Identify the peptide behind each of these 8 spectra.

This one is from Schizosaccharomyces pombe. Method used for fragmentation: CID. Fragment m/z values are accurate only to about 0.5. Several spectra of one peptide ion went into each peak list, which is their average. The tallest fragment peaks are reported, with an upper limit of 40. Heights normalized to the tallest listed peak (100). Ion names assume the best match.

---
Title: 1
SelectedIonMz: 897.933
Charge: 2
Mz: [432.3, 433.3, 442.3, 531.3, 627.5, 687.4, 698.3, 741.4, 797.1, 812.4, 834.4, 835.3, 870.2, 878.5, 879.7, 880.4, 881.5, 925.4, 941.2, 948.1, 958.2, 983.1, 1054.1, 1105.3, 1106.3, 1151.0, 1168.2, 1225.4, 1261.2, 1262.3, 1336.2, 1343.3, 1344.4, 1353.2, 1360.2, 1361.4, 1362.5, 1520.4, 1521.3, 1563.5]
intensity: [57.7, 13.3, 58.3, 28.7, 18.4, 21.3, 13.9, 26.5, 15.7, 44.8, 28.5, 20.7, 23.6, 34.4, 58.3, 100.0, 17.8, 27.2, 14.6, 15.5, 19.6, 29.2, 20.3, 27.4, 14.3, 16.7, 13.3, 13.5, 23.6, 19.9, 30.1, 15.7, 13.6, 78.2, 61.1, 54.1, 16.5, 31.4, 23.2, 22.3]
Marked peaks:
y4: 442.3
y7: 741.4
y8: 812.4
y9: 925.4
b7: 870.2
b8: 983.1
b9: 1054.1
b10: 1168.2
b11: 1225.4
b12: 1353.2
b14: 1563.5
Hits: {"SNC(cam)FFDVIANGQPLGR": "99%"}
Calculated mass: 1793.8519 Da
Explained intensity: 30%
Protein: Peptidyl-prolyl cis-trans isomerase (ppi1, P18253)
Organism: Schizosaccharomyces pombe

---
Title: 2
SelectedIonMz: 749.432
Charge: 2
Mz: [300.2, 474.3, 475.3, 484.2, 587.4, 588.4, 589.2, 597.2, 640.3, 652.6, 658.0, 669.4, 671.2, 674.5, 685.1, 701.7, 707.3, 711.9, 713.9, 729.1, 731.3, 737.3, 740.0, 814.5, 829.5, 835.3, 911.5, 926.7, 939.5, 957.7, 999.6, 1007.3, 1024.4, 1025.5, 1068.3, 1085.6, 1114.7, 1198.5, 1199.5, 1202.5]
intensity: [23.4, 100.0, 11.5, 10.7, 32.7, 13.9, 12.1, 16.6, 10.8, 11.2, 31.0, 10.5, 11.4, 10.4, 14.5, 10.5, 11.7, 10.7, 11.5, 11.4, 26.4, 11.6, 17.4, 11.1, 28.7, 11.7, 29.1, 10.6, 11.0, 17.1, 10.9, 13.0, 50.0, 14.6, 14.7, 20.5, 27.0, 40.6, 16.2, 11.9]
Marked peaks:
y3: 474.3
y4: 587.4
y6: 829.5
y7: 957.7
y8: 1085.6
y9: 1198.5
b2: 300.2
b5: 669.4
b7: 911.5
b8: 1024.4
y7-H2O: 939.5
y3 M+1: 475.3
y4 M+1: 588.4
b8 M+1: 1025.5
y9 M+1: 1199.5
Hits: {"LWLQQELIWLR": "99%"}
Calculated mass: 1496.8504 Da
Explained intensity: 54%
Protein: SWIRM domain-containing protein laf2 (laf2, O74443)
Organism: Schizosaccharomyces pombe

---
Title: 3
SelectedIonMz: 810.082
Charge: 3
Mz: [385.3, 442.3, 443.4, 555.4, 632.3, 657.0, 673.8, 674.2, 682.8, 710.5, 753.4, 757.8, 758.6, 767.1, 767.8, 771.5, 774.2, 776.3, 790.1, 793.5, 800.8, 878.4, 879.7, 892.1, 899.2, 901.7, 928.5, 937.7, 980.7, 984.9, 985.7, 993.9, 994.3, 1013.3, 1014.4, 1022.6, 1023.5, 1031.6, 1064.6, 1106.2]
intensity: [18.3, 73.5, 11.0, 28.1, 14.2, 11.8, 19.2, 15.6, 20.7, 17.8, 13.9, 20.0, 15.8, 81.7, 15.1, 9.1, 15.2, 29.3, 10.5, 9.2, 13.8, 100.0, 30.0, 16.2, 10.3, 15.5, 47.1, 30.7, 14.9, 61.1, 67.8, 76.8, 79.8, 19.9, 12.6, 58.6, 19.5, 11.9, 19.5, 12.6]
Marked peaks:
y3: 385.3
y4: 442.3
y5: 555.4
y8: 878.4
y9: 1064.6
b7: 776.3
b12++: 632.3
b13++: 682.8
b17++: 937.7
b18++: 994.3
b19++: 1022.6
b13-H2O++: 673.8
b17-H2O++: 928.5
y4 M+1: 443.4
Hits: {"M(ox)GDGHVYESSALTWPLLLGPLR": "90%"}
Calculated mass: 2427.2257 Da
Explained intensity: 47%
Protein: Dolichyl-phosphate-mannose--protein mannosyltransferase 1 (ogm1, O13898)
Organism: Schizosaccharomyces pombe

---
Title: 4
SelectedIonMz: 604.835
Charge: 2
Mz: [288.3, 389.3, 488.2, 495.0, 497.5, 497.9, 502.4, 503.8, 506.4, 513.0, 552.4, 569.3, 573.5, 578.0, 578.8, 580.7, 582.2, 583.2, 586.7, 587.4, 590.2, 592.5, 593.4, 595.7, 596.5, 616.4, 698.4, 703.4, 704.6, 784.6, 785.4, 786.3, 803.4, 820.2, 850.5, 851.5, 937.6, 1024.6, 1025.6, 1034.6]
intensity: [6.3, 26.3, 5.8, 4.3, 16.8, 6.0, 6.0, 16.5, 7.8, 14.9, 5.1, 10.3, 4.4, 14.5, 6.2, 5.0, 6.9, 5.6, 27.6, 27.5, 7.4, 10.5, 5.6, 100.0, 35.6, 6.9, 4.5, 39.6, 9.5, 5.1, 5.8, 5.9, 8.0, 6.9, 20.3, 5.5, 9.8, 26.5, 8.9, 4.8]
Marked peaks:
y2: 288.3
y3: 389.3
y4: 502.4
y5: 616.4
y6: 703.4
y7: 850.5
y8: 937.6
y9: 1024.6
y9++: 513.0
b5: 506.4
b10: 1034.6
y9-H2O++: 503.8
b5-H2O: 488.2
b8-NH3: 803.4
prec-H2O++: 595.7
y6 M+1: 704.6
y7 M+1: 851.5
y9 M+1: 1025.6
Hits: {"LASSFSNITIR": "99%"}
Calculated mass: 1207.6561 Da
Explained intensity: 59%
Protein: MAP kinase kinase kinase wis4 (wis4, O14299)
Organism: Schizosaccharomyces pombe

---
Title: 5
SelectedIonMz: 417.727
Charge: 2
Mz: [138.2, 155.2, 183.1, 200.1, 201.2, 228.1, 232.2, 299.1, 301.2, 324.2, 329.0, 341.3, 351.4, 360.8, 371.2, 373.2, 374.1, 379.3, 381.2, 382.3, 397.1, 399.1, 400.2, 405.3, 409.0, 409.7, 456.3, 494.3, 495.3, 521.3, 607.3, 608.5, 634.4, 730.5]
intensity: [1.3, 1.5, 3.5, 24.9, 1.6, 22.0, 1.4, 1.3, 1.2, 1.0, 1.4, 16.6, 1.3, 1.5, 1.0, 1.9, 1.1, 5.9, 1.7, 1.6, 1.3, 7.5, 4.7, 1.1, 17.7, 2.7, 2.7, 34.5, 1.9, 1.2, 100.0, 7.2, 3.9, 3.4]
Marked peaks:
y2: 232.2
y3: 379.3
y4: 494.3
y5: 607.3
b2: 228.1
b3: 341.3
b4: 456.3
a2: 200.1
prec-H2O++: 409.0
y4 M+1: 495.3
Hits: {"NLLDFGR": "99%"}
Calculated mass: 833.4396 Da
Explained intensity: 80%
Protein: Vacuolar protein sorting-associated protein 55 (vps55, Q9UUH1)
Organism: Schizosaccharomyces pombe

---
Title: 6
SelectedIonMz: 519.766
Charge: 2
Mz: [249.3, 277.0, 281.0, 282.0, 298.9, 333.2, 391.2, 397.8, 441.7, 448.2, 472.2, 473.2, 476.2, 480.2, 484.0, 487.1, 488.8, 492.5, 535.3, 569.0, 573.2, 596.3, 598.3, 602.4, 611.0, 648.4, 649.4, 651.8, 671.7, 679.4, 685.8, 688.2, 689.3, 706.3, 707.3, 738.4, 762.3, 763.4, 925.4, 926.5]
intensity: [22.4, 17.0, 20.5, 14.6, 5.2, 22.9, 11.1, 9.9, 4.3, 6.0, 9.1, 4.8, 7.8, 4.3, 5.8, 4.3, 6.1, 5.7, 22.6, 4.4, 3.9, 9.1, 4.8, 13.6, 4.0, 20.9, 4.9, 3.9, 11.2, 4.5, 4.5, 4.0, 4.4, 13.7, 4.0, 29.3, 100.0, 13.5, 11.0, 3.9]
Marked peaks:
y2: 333.2
y3: 448.2
y4: 535.3
y5: 648.4
y6: 762.3
y7: 925.4
b2: 277.0
b3: 391.2
b6: 706.3
b5-H2O: 573.2
b6-NH3: 689.3
y5 M+1: 649.4
b6 M+1: 707.3
y6 M+1: 763.4
y7 M+1: 926.5
Hits: {"IYNISDWK": "99%"}
Calculated mass: 1037.5182 Da
Explained intensity: 54%
Protein: U3 small nucleolar RNA-associated protein 15 (utp15, O94365)
Organism: Schizosaccharomyces pombe

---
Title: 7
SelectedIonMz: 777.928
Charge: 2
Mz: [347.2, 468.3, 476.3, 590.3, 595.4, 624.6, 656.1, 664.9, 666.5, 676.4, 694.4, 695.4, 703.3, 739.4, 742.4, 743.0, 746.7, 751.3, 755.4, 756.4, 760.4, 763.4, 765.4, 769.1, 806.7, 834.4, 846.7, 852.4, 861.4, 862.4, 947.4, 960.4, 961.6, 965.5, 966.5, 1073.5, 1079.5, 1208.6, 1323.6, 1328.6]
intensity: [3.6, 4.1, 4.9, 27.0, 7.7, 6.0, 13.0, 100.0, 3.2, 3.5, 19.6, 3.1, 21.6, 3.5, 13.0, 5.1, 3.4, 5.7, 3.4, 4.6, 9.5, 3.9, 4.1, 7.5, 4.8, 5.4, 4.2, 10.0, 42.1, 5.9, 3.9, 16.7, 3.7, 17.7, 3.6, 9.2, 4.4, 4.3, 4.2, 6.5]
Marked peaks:
y3: 347.2
y4: 476.3
y5: 590.3
y6: 703.3
y8: 861.4
y9: 960.4
y10: 1073.5
y13: 1328.6
y13++: 664.9
b6: 595.4
b7: 694.4
b9: 852.4
b10: 965.5
b11: 1079.5
b12: 1208.6
b13: 1323.6
y7-H2O: 756.4
b7-H2O: 676.4
b8-H2O: 763.4
b9-H2O: 834.4
a7: 666.5
prec-H2O++: 769.1
b7 M+1: 695.4
y8 M+1: 862.4
y9 M+1: 961.6
b10 M+1: 966.5
Hits: {"LLPSALVSALNEDGR": "99%"}
Calculated mass: 1553.8413 Da
Explained intensity: 80%
Protein: Sulfate adenylyltransferase (sua1, P78937)
Organism: Schizosaccharomyces pombe

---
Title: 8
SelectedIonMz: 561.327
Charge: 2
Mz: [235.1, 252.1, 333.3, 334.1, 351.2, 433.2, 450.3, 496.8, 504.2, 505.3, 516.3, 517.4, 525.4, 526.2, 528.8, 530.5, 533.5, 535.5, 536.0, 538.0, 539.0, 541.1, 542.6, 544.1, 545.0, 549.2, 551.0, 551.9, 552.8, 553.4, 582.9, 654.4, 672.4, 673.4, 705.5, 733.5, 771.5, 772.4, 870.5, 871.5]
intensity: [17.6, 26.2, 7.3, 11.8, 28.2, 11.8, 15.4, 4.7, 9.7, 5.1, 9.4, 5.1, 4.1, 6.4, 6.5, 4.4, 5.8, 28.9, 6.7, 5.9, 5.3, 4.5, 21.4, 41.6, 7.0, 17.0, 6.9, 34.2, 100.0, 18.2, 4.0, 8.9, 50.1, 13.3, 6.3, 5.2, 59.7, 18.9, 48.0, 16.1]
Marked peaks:
y6: 672.4
y7: 771.5
y8: 870.5
b2: 252.1
b3: 351.2
b4: 450.3
y6-H2O: 654.4
b2-NH3: 235.1
b3-H2O: 333.3
b3-NH3: 334.1
b4-NH3: 433.2
prec-H2O++: 552.8
y6 M+1: 673.4
y7 M+1: 772.4
y8 M+1: 871.5
Hits: {"NHVVPPLFAK": "90%"}
Calculated mass: 1120.6393 Da
Explained intensity: 61%
Protein: UDP-glucose:glycoprotein glucosyltransferase (gpt1, Q09140)
Organism: Schizosaccharomyces pombe